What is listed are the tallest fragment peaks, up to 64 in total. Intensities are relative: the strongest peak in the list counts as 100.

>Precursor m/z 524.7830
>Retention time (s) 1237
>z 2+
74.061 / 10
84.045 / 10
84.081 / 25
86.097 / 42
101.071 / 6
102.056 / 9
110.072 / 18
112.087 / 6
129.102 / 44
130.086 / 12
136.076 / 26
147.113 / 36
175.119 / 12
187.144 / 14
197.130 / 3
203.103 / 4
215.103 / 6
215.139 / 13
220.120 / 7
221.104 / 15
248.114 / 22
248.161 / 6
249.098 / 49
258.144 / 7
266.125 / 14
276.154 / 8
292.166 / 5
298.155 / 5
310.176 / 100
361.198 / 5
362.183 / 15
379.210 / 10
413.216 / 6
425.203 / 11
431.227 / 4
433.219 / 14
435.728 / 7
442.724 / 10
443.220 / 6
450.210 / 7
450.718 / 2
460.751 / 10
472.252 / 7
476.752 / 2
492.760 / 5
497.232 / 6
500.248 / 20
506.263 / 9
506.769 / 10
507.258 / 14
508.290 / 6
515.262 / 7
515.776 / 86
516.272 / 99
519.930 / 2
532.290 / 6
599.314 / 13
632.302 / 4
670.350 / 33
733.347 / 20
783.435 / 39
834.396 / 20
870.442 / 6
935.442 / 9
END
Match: QHLAVSHEK (0.99)
Formula: C45H73N15O14
Theoretical neutral mass: 1047.5461 Da
Precursor mass error: +5.1 ppm
Bonds covered: 8 of 8
Protein match: E3 ubiquitin-protein ligase UBR4 (UBR4, Q5T4S7)
Residues: 1910-1918
Organism: Homo sapiens
Labelled peaks:
- 84.045: immonium E-H2O
- 84.081: immonium K-NH3
- 86.097: immonium L/I
- 101.071: a1
- 102.056: immonium E
- 110.072: immonium H
- 129.102: y1-H2O
- 130.086: y1-NH3
- 147.113: y1
- 248.114: b2-H2O
- 249.098: b2-NH3
- 258.144: y2-H2O
- 266.125: b2
- 276.154: y2
- 361.198: b3-H2O
- 362.183: b3-NH3
- 379.210: b3
- 413.216: y3
- 433.219: b4-NH3
- 442.724: b8-H2O^2
- 443.220: b8-NH3^2
- 460.751: y8^2
- 500.248: y4
- 515.776: prec-H2O^2
- 516.272: prec-NH3^2
- 532.290: b5-NH3
- 599.314: y5
- 670.350: y6
- 783.435: y7

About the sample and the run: Origin (species): Homo sapiens. Experimental condition: material: glioblastoma cell line cells. Dissociation method: HCD.